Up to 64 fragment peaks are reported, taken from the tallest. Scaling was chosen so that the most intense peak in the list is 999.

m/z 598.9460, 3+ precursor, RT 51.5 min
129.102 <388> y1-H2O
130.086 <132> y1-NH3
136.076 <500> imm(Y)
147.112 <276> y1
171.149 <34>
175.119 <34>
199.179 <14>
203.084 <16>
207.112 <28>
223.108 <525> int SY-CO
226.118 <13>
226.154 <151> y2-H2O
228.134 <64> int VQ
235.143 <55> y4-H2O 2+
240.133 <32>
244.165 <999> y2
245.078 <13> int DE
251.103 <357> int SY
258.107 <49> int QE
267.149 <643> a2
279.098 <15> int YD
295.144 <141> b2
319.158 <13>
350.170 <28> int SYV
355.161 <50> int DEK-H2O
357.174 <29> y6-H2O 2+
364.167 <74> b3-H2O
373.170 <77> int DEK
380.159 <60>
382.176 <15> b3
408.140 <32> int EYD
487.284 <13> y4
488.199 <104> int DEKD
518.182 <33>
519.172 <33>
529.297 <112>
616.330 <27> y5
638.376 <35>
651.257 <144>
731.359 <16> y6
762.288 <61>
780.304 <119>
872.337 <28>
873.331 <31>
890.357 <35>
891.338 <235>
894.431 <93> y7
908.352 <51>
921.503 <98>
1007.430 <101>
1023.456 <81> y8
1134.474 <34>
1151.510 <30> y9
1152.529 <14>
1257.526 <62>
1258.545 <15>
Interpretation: FFSYVQEYDEKDPK [confident]
PTMs: none; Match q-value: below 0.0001; Neutral mass: 1793.816 Da; Residues the ladder does not order: Y4-V5, K11-D12

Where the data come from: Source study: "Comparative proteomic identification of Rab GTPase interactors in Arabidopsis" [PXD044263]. Taxonomy: Arabidopsis thaliana. Sample conditions: strain: Col-0; material: roots; treatment: naphthyl acetic acid; dose: 5 µM; time: 3 days after treatment (17 days growth); medium: 0.3x Murashige and Skoog, 1% sucrose, liquid; extract: anti-GFP co-immunoprecipitation of crosslinked microsomes. Proteins were digested with trypsin. Tandem mass spectra were obtained on Q Exactive.